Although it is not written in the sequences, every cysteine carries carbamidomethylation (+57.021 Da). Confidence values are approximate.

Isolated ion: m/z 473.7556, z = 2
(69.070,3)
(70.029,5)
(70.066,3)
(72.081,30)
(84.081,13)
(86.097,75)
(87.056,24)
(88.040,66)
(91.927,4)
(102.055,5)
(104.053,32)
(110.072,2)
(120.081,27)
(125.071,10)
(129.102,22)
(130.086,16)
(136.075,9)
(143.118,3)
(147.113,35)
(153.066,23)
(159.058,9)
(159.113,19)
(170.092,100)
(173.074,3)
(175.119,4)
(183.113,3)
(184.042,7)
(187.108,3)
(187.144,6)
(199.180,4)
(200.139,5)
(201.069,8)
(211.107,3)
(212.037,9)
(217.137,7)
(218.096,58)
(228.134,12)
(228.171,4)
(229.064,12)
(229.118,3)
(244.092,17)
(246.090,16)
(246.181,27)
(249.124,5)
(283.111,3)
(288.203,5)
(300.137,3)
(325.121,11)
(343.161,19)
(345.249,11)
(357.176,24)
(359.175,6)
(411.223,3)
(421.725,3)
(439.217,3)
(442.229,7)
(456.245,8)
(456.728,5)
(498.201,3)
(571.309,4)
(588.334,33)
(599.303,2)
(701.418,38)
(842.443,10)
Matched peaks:
ion	m/z
y1 +K	147.113
y2 +V	246.181
y3 +V	345.249
y5 +NE	588.334
y6 +I	701.418
b2 +NM	246.090
b3 +I	359.175
y1-H2O	129.102
y1-NH3	130.086
y2-H2O	228.171
y5-NH3	571.309
b2-NH3	229.064
a1	87.056
a2	218.096
int IN-CO	200.139
int EV-H2O	211.107
int IN	228.134
int EV	229.118
int NE	244.092
int NEV	343.161
int INE	357.176
int NEVV	442.229
int INEV	456.245
Imm-V	72.081
Imm-K-NH3	84.081
Imm-L/I	86.097
Imm-E	102.055
Imm-M	104.053
Plausible peptides:
1. NMINEVVK (confident, 99%)
Formula: C40H71N11O13S; Calculated mass: 945.4954 Da; Explained intensity: 59%; Source protein: PfkB domain protein (Cst_c08190, L7VMX6); Protein positions: 249-256; Organism: Thermoclostridium stercorarium; Precursor neutral mass: 945.497 Da; Order not fixed by the main ion series: N1-M2, N4-E5

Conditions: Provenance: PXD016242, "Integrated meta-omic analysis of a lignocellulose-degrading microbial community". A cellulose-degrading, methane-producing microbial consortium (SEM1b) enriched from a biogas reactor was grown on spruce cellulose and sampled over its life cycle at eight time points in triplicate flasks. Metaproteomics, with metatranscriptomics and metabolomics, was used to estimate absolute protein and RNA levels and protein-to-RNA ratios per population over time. Conditions of this sample: organism: SEM1b microbial consortium (Ruminiclostridium thermocellum, Coprothermobacter proteolyticus, Methanothermobacter thermautotrophicus and others); material: cells from culture; medium: spruce cellulose medium; time: 13 h. The digesting enzyme was trypsin. Which instrument and fragmentation? Q Exactive and HCD.